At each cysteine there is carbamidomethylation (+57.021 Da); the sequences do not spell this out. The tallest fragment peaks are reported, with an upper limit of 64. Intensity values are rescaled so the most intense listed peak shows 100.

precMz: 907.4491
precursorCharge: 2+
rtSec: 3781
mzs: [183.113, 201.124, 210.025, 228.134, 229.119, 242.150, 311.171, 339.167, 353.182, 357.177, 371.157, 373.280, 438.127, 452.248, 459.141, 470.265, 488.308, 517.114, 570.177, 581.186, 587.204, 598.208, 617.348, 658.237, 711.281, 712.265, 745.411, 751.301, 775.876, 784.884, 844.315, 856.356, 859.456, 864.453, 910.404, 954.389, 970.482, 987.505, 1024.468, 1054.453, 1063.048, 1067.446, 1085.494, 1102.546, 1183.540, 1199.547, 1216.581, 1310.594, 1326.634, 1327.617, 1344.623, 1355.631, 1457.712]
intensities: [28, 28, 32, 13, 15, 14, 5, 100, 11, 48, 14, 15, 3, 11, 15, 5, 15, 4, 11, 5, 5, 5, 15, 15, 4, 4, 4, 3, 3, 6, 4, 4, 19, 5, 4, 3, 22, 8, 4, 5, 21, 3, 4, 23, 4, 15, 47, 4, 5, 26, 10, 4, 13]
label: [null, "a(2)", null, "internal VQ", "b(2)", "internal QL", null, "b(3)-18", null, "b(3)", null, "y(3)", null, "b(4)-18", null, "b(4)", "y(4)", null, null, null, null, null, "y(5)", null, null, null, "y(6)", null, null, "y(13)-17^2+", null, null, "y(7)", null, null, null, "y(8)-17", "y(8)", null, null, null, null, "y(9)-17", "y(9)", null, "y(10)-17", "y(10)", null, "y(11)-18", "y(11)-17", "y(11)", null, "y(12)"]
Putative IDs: {"EVQLQNDQNQEDLLK": "secure"}
Elemental formula: C75H124N22O30; Precursor error: -0.9 ppm; Explained intensity: 67%; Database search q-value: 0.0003; Protein match: Leucine-rich repeat-containing protein DDB_G0290503 isoform X1 (LOC106569441, A0ABM3CUI0); Position in protein: 2064-2078; Taxon: Salmo salar; Precursor neutral mass: 1812.884 Da; Order not shown by the fragments: E1-V2, L13-K15

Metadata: Derived from Salmo salar. The protein sample was treated with trypsin for digestion. Source instrument: Q Exactive.